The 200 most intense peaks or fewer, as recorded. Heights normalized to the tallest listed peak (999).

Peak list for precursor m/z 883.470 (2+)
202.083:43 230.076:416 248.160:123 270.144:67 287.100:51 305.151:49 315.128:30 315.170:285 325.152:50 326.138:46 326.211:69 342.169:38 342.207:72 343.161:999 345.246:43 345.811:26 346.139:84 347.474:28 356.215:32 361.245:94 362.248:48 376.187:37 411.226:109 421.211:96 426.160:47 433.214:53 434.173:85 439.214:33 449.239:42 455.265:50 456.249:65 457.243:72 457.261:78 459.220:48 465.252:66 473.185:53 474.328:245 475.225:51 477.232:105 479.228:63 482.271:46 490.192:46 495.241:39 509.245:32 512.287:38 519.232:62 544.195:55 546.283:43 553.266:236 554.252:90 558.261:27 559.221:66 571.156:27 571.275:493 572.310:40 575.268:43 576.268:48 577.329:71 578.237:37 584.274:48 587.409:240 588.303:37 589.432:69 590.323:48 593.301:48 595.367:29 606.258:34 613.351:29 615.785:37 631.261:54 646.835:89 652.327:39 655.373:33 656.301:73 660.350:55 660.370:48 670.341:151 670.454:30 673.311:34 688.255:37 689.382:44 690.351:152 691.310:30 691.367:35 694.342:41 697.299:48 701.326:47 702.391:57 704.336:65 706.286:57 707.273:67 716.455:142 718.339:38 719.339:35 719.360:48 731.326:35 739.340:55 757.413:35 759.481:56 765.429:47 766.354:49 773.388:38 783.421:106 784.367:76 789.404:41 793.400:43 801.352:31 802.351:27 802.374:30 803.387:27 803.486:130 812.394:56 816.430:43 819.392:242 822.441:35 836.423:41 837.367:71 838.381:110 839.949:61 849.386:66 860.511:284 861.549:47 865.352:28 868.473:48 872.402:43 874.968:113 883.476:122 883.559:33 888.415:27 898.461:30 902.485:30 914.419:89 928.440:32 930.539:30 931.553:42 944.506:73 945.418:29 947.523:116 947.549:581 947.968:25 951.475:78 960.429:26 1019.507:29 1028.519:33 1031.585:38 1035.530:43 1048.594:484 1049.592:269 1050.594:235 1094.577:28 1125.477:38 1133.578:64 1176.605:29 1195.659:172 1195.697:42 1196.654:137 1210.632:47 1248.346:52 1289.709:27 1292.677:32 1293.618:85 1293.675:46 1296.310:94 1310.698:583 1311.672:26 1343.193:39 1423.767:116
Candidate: [Carbamidomethyl]-DGIIDFTSGSELLITK
Assignment confidence: likely
Lower-ranked matches: D[Carbamidomethyl]GIIDFTSGSELLITK (unlikely)
Same sequence; the site is what is uncertain.
Observed mass: 1764.925 Da
Peaks accounted for (first sequence): 202.083: a2, 230.076: b2, 248.160: y2, 315.170: a3, 325.152: b3-H2O, 343.161: b3, 361.245: y3, 362.248: y3 M+1, 376.187: int IDF, 456.249: b4, 474.328: y4, 477.232: int IDFT, 553.266: b5-H2O, 571.275: b5, 587.409: y5, 646.835: y12-H2O++, 690.351: a6, 716.455: y6, 718.339: b6, 719.339: b6 M+1, 803.486: y7, 819.392: b7, 860.511: y8, 874.968: prec-NH3++, 888.415: b8-H2O, 945.418: b9-H2O, 947.549: y9, 1048.594: y10, 1049.592: y10 M+1, 1050.594: y10 M+2, 1195.659: y11, 1196.654: y11 M+1, 1292.677: y12-H2O, 1293.675: y12-NH3, 1310.698: y12, 1423.767: y13

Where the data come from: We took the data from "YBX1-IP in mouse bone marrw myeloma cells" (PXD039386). The biological source of the sample is Mus musculus. Proteins interacting with YBX1 were immunoprecipitated from total lysate of mouse bone marrow myeloma cells using a YBX1 antibody and identified by mass spectrometry. Sample conditions: material: bone marrow myeloma cells; treatment: immunoprecipitation with anti-YBX1 antibody; extract: YBX1 immunoprecipitate, in-gel trypsin digest. Proteolysis: trypsin. Acquisition: CID on Q Exactive HF.